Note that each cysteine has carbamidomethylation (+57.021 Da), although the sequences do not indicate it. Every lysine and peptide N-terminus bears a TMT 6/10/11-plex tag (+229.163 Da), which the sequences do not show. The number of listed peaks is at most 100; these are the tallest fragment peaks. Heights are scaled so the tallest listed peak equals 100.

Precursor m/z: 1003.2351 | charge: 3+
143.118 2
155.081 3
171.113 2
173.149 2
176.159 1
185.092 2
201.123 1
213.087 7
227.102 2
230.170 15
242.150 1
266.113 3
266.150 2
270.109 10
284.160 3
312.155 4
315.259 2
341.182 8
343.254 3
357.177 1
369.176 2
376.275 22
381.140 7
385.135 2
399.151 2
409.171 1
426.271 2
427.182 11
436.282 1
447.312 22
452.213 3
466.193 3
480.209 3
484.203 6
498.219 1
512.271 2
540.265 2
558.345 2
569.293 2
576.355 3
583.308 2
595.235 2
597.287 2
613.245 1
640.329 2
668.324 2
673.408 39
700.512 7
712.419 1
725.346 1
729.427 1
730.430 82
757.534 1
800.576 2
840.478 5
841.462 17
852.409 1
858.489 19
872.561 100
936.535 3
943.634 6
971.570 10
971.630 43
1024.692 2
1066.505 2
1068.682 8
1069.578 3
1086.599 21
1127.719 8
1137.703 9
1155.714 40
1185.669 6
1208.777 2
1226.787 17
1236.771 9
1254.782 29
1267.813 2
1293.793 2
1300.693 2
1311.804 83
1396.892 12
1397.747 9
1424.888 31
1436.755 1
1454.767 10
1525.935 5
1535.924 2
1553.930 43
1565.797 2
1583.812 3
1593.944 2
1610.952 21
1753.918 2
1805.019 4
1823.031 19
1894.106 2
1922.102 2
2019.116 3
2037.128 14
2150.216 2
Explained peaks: {"376.275": "y1", "447.312": "y2", "576.355": "y3", "673.408": "y4", "730.430": "y5", "858.489": "y6", "971.570": "y7", "1086.599": "y8", "1185.669": "y9", "1300.693": "y10", "1397.747": "y11", "1454.767": "y12", "1583.812": "y13", "1753.918": "y15", "343.254": "b1", "700.512": "b2", "757.534": "b3", "872.561": "b4", "971.630": "b5", "1068.682": "b6", "1155.714": "b7", "1254.782": "b8", "1311.804": "b9", "1424.888": "b10", "1553.930": "b11", "1610.952": "b12", "1823.031": "b14", "1922.102": "b15", "2037.128": "b16", "2150.216": "b17", "558.345": "y3-18", "712.419": "y5-18", "840.478": "y6-18", "841.462": "y6-17", "1069.578": "y8-17", "1436.755": "y12-18", "1565.797": "y13-18", "1137.703": "b7-18", "1236.771": "b8-18", "1293.793": "b9-18", "1535.924": "b11-18", "1805.019": "b14-18", "2019.116": "b16-18", "315.259": "a1", "943.634": "a5", "1127.719": "a7", "1226.787": "a8", "1396.892": "a10", "1525.935": "a11", "1894.106": "a15", "143.118": "int(GL-28)", "155.081": "int(GP)", "171.113": "int(GL)", "185.092": "int(PS)", "213.087": "int(PD)", "227.102": "int(PE)", "242.150": "int(LQ)", "266.150": "int(VPS-18)", "270.109": "int(GPD)", "284.160": "int(VPS)", "312.155": "int(DVP)", "341.182": "int(PSVG)", "357.177": "int(DLQ)", "369.176": "int(GDVP)", "399.151": "int(EGPD)", "427.182": "int(PDVD)", "540.265": "int(PDVDL)", "583.308": "int(PSVGLE)", "668.324": "int(PDVDLQ)", "230.170": "tag ion"}
Peptide call: IKGDVPSVGLEGPDVDLQGPEAK (99%)
Chemical formula: C125[13C]12H226N29[15N]3O42
Monoisotopic mass: 3006.6846 Da
Error: -0.4 ppm
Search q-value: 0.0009
Source protein: Neuroblast differentiation-associated protein AHNAK (AHNAK, Q09666)
Location: 5208-5230
Protein's organism: Homo sapiens
Neutral mass: 3006.683 Da
Stretches of unproven order: none

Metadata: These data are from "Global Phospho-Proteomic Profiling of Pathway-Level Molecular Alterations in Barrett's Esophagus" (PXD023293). Sampled organism(s): Homo sapiens. Recorded for this sample: material: esophageal biopsy; multiplexed: Barrett's esophagus, paired adjacent normal and non-Barrett's control biopsies. Enzyme: trypsin. MS instrument: Q Exactive HF-X. Fragment m/z values are singly charged equivalents where a charge could be assigned, and as recorded otherwise.